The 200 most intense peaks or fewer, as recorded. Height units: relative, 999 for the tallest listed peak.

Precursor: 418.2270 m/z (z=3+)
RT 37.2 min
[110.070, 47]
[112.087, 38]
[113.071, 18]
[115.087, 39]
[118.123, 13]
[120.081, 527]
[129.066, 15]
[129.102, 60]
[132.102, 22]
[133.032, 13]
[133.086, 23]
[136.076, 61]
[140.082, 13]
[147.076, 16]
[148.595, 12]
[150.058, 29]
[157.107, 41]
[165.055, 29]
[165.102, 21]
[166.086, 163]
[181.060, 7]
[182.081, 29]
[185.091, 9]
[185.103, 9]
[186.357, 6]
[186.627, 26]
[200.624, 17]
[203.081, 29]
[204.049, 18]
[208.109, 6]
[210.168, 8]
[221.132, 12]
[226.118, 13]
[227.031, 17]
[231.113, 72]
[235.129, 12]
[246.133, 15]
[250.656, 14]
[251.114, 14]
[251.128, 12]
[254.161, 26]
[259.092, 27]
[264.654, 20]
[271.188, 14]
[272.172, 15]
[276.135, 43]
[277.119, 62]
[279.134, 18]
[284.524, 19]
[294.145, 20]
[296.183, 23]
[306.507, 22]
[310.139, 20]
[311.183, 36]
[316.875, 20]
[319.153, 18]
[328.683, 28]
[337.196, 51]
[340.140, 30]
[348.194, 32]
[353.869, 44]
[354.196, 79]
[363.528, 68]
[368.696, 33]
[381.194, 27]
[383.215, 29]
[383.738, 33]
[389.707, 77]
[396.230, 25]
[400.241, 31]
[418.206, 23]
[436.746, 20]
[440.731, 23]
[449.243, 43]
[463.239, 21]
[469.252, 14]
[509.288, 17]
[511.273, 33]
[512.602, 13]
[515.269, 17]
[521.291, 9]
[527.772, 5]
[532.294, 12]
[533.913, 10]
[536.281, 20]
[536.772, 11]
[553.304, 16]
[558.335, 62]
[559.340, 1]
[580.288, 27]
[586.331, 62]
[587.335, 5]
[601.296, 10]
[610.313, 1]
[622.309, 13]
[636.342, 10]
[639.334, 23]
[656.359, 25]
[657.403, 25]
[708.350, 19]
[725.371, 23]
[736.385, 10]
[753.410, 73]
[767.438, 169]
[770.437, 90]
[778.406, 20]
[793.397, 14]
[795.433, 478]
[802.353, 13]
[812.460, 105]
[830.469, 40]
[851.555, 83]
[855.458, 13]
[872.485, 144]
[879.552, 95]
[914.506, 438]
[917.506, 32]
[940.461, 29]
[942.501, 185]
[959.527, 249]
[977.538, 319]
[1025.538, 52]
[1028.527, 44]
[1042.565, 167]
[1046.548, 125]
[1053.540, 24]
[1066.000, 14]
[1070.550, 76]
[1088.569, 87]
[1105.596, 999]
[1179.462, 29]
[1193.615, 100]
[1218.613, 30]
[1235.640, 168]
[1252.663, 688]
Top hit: RRSQQRFQF
Certainty: almost certain, 99%
Mass error: +0.5 ppm; Bond coverage: 7 of 8; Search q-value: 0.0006; Protein: Serine/threonine-protein kinase N2 (PKN2, Q16513); Protein positions: 644-652; Protein's organism: Homo sapiens; Observed mass: 1251.659 Da
Peaks accounted for: 1252.663 (p), 120.081 (F immonium), 795.433 (b6-NH3), 959.527 (b7), 942.501 (b7-NH3), 166.086 (y1), 812.460 (b6), 1070.550 (b8-NH3), 277.119 (y2-NH3), 276.135 (y2-H2O), 157.107 (b2(2+)), 112.087 (R-NH3 immonium), 511.273 (b4-NH3), 400.241 (b3), 940.461 (y7), 383.215 (b3-NH3), 328.683 (b5(2+)), 580.288 (y4-NH3), 656.359 (b5), 725.371 (y5), 296.183 (b2-NH3), 639.334 (b5-NH3), 264.654 (b4(2+)), 294.145 (y2), 708.350 (y5-NH3), 200.624 (b3(2+)), 148.595 (b2-NH3(2+))

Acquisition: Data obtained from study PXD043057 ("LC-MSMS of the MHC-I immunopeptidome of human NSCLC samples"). The sample analysed here came from Homo sapiens. Recorded for this sample: material: lung tumor tissue; clinical group: non-small cell lung carcinoma; extract: MHC class I immunoprecipitation (W6/32), eluted peptides. These peptides were analyzed without prior protease digestion. For these measurements the instrument was orbitrap.